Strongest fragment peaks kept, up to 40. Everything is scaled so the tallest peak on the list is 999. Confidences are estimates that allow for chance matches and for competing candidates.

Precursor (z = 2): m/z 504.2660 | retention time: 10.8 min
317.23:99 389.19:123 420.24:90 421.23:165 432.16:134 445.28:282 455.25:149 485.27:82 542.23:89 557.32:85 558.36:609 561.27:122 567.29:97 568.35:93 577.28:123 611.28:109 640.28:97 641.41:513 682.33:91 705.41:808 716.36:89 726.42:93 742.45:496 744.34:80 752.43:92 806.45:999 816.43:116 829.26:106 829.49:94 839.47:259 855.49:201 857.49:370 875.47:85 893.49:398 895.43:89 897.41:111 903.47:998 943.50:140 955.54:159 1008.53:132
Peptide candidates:
#1 NSTM[Oxidation]IQAVK, almost certain
Formula: C41H74N12O15S
Error: +5.7 ppm
Bonds covered: 6 of 8
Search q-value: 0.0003
Protein match: mRNA-decapping enzyme 1A (Dcp1a, Q91YD3)
Position in protein: 357-365
Protein's organism: Mus musculus
Observed mass: 1006.517 Da
Labelled peaks:
y3: 317.23
int(M[Oxidation]IQ): 389.19
b4-H2O: 432.16
y4: 445.28
y5: 558.36
y6-CH4SO: 641.41
y6: 705.41
y7-CH4SO: 742.45
b7-H2O: 744.34
y7: 806.45
y8-CH4SO: 829.49
y8-H2O: 875.47
y8: 893.49

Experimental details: Origin (species): Mus musculus. Proteins resolved by SDS-PAGE (4-12% Bis-Tris), SYPRO Ruby stained; each lane reduced, alkylated and in-gel trypsin digested; peptides analysed by LC-MS/MS on a timsTOF Pro. Recorded for this sample: extract: SDS-PAGE lane, in-gel tryptic digest. Enzyme: trypsin. Acquired on timsTOF Pro.